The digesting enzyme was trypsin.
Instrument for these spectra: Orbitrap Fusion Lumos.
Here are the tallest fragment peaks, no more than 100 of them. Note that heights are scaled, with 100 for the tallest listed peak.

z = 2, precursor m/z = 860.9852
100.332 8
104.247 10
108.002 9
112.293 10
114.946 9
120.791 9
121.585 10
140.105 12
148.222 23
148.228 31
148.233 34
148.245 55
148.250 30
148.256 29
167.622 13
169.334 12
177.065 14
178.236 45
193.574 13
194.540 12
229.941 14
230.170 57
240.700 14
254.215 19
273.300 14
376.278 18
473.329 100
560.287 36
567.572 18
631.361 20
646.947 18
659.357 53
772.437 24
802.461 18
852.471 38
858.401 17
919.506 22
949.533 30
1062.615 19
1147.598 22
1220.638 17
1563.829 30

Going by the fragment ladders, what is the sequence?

Precursor: m/z 860.9852; charge: 2+; neutral mass: 1719.956 Da.

For the y series, read from the C-terminus and start from water plus a proton (19.018):
y1 376.278: +357.260 = K(+229.16)
y2 473.329: +97.051 = P
y 802.461: +329.132 = a gap, not read here
y 949.533: +147.072 = F
y 1062.615: +113.082 = L/I
What is left from the last y ion to MH+: 658.35 = a gap, not read here

b series, N-terminal residue first, counted from a proton (1.007):
b 560.287: +559.280 = a gap, not read here
b 659.357: +99.070 = V
b 772.437: +113.080 = L/I
b 919.506: +147.069 = F
b 1147.598: +228.092 = tentatively D + L/I, or E + V, or M + P, or N + N, order unknown
The whole peptide (MH+ - H2O) lies 555.35 above the last b ion, matching a gap, not read here

b 1147.598 plus y 473.329 differs from the neutral mass plus two protons by 101.04 = T

Putting the steps together: {559.280}VLF{228.092}TPK[+229.1629]. This is not a full sequence. Read L as L or I.

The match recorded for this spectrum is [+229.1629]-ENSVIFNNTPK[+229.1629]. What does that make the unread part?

559.280: [+229.1629]-ENS, 559.280 by calculation
228.092: NN, 228.086 by calculation
The whole peptide comes to 1719.956 Da, against 1719.956 measured.

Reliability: 99%
Labelled peaks: 376.278 (y1); 473.329 (y2); 802.461 (y5); 949.533 (y6); 1062.615 (y7); 560.287 (b3); 659.357 (b4); 772.437 (b5); 919.506 (b6); 1147.598 (b8); 631.361 (a4); 852.471 (precursor-NH3(2+)); 230.170 (whole tag)